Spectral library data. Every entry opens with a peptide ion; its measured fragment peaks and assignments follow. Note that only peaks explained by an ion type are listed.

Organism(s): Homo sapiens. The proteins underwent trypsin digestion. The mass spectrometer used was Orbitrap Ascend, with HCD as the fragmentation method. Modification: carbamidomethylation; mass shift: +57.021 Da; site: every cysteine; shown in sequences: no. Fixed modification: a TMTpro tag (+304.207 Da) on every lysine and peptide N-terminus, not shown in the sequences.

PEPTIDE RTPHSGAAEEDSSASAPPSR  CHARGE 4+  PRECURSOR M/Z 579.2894
141.066 2 int(SA-H2O)
159.076 7 int(SA)
175.119 8 y1
185.056 3 int(DS-H2O)
203.066 3 int(DS)
227.066 5 int(ED-H2O)
228.098 7 int(SSA-H2O)
228.632 29 y4 2+
245.077 3 int(ED)
246.108 3 int(SSA)
314.181 3 b6 3+
342.177 6 y3-NH3
359.204 19 y3
398.741 3 b4 2+
404.553 8 b9 3+
438.246 4 y4-H2O
439.230 18 y4-NH3
447.568 7 b10 3+
456.256 100 y4
470.768 7 b6 2+
485.909 25 b11 3+
506.286 28 b7 2+
514.920 3 b12 3+
527.293 24 y5
533.291 2 b8-NH3 2+
541.804 56 b8 2+
596.315 3 y6-H2O
606.326 85 b9 2+
614.325 66 y6
661.841 6 b10-H2O 2+
667.353 4 y7-H2O
670.847 41 b10 2+
685.362 26 y7
719.356 7 b11-H2O 2+
728.360 74 b11 2+
762.871 34 b12-H2O 2+
771.876 18 b12 2+
772.388 12 y8
806.387 37 b13-H2O 2+
815.394 9 b13 2+
850.912 3 b14 2+
859.427 3 y9
885.422 8 b15-H2O 2+
Conf.: 99%